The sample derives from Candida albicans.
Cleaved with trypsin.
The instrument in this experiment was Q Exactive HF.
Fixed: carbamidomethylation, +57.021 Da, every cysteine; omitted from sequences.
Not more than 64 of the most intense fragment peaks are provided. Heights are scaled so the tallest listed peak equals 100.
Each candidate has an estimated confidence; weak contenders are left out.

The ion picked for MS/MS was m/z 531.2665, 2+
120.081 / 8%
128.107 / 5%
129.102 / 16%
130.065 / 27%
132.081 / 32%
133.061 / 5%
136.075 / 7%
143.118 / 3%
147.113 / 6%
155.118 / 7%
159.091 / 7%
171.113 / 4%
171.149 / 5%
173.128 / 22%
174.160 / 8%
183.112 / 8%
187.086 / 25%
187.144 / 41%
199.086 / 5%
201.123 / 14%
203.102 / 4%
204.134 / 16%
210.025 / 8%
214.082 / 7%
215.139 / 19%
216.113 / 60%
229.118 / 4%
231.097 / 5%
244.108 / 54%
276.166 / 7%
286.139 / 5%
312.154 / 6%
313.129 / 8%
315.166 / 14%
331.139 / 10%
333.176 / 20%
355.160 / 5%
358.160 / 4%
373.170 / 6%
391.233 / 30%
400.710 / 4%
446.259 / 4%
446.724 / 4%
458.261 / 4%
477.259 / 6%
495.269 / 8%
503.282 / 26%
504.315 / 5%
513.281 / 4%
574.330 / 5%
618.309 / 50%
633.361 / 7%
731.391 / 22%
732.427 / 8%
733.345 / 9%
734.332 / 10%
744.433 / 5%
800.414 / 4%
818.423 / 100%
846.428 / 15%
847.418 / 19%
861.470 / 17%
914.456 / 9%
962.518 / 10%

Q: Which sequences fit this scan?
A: GWSIDGIEGK
Est. probability: 99%

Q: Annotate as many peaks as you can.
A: 129.102: y1-H2O, 143.118: int. GI-CO, 147.113: y1, 159.091: W immonium, 171.113: int. GI, 173.128: int. SI-CO, 183.112: int. SI-H2O, 201.123: int. SI, 204.134: y2, 216.113: a2, 229.118: int. ID, 244.108: b2, 286.139: int. IDG, 313.129: b3-H2O, 315.166: y3-H2O, 331.139: b3, 333.176: y3, 373.170: int. SIDG, 400.710: y8-H2O++, 446.259: y4, 503.282: y5, 618.309: y6, 731.391: y7, 800.414: y8-H2O, 818.423: y8